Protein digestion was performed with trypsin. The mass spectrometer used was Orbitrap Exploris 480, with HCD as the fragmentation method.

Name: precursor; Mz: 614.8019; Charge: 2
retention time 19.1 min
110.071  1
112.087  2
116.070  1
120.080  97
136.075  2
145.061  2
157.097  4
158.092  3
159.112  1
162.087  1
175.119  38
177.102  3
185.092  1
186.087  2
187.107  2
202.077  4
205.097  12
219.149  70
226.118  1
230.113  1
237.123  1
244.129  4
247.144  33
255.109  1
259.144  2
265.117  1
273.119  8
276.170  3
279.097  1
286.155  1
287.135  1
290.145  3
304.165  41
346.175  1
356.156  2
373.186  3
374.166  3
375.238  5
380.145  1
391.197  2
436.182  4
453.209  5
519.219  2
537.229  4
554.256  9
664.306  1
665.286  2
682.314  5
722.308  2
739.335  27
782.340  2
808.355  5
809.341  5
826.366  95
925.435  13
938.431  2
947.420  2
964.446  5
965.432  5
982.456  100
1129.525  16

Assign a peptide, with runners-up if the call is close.
VFGVSGQTYDR
Confidence: 99%

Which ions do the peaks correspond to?
112.087 -> imm R-NH3, 120.080 -> imm F, 136.075 -> imm Y, 145.061 -> SG internal, 157.097 -> GV internal, 158.092 -> y1-NH3, 159.112 -> VS-CO internal, 175.119 -> y1, 177.102 -> FG-CO internal, 186.087 -> GQ internal, 187.107 -> VS internal, 205.097 -> FG internal, 219.149 -> a2, 226.118 -> GVS-H2O internal, 230.113 -> QT internal, 237.123 -> TY-CO internal, 244.129 -> GVS internal, 247.144 -> b2, 265.117 -> TY internal, 273.119 -> y2-NH3, 276.170 -> a3, 279.097 -> YD internal, 286.155 -> b3-H2O, 287.135 -> GQT internal, 290.145 -> y2, 304.165 -> b3, 374.166 -> SGQT internal, 380.145 -> TYD internal, 391.197 -> FGVS internal, 436.182 -> y3-NH3, 453.209 -> y3, 537.229 -> y4-NH3, 554.256 -> y4, 664.306 -> y5-H2O, 665.286 -> y5-NH3, 682.314 -> y5, 722.308 -> y6-NH3, 739.335 -> y6, 808.355 -> y7-H2O, 809.341 -> y7-NH3, 826.366 -> y7, 925.435 -> y8, 964.446 -> y9-H2O, 965.432 -> y9-NH3, 982.456 -> y9, 1129.525 -> y10